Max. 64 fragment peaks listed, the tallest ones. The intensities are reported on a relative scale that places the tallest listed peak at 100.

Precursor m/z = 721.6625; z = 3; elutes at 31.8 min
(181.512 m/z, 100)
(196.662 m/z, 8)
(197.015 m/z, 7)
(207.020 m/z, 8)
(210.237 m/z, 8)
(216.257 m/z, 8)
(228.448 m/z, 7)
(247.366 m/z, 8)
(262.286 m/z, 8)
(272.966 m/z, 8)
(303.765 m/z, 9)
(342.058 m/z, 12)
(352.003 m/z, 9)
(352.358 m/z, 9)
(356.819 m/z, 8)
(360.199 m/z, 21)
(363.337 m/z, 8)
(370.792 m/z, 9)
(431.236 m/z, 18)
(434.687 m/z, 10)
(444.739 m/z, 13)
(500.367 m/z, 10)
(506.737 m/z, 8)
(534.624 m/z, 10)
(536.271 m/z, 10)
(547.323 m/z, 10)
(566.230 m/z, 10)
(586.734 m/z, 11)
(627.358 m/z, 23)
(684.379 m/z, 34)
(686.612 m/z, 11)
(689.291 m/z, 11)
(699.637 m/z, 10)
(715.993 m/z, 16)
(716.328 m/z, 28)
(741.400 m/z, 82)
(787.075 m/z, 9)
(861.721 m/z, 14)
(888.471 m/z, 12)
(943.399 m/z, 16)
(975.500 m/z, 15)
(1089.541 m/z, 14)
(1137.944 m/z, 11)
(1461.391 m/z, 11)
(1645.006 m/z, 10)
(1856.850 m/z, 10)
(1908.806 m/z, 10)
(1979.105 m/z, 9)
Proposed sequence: RQSNNGNDGMGGSFGGPVAGGAR - highly likely, 90%
PTMs: none
Calculated mass: 2161.9672 Da
Cleavages seen: 10 of 22
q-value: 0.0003
Organism: Chlamydomonas reinhardtii
Precursor neutral mass: 2161.966 Da
Stretches of unproven order: R1-G9, P17-V18, G20-R23
Fragment matches: 360.20: y4, 431.24: y5, 434.69: b8-H2O(2+), 444.74: y10(2+), 536.27: y13-H2O(2+), 566.23: b11(2+), 627.36: y7, 684.38: y8, 715.99: p-NH3(3+), 716.33: p-NH3(3+)+i, 741.40: y9, 888.47: y10, 943.40: b9, 975.50: y11, 1089.54: y13

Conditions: The sample under study is from Chlamydomonas reinhardtii. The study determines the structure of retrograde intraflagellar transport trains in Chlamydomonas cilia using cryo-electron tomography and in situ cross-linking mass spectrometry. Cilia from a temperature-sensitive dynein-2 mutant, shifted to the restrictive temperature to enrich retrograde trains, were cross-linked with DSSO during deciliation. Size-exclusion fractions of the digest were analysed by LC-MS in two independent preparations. Proteolysis: trypsin. The peptides were measured on Orbitrap Eclipse.